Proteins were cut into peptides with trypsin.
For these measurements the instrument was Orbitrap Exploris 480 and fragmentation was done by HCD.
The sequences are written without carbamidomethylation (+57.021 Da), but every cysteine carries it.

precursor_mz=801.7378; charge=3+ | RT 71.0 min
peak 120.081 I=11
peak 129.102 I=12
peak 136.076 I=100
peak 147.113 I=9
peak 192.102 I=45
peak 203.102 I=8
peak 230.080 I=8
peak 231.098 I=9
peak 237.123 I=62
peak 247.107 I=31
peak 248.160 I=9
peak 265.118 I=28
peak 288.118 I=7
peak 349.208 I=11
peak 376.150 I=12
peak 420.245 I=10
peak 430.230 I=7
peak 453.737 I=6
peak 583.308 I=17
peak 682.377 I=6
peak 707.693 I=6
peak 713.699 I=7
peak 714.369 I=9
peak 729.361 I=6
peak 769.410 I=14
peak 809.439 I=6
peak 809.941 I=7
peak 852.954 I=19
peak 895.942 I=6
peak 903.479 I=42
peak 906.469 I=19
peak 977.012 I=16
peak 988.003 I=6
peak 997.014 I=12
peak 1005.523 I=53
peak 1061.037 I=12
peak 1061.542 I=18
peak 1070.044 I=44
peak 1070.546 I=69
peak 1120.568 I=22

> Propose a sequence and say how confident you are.
- YTEGFTSNTQRVIHSVYATTK (confident, 99%)

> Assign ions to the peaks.
120.081 = immonium F | 129.102 = y1-18 | 136.076 = immonium Y | 147.113 = y1 | 203.102 = internal TT | 231.098 = internal TE | 237.123 = a2 | 247.107 = b2-18 | 248.160 = y2 | 265.118 = b2 | 288.118 = internal TEG | 349.208 = y3 | 376.150 = b3-18 | 420.245 = y4 | 453.737 = y8^2+ | 583.308 = y5 | 682.377 = y6 | 713.699 = y19^3+ | 769.410 = y7 | 809.439 = y14^2+ | 809.941 = y14^2+ isotope | 852.954 = y15^2+ | 903.479 = y16^2+ | 906.469 = y8 | 977.012 = y17^2+ | 997.014 = y18-17^2+ | 1005.523 = y18^2+ | 1061.037 = y19-18^2+ | 1061.542 = y19-18^2+ isotope | 1070.044 = y19^2+ | 1070.546 = y19^2+ isotope | 1120.568 = y20^2+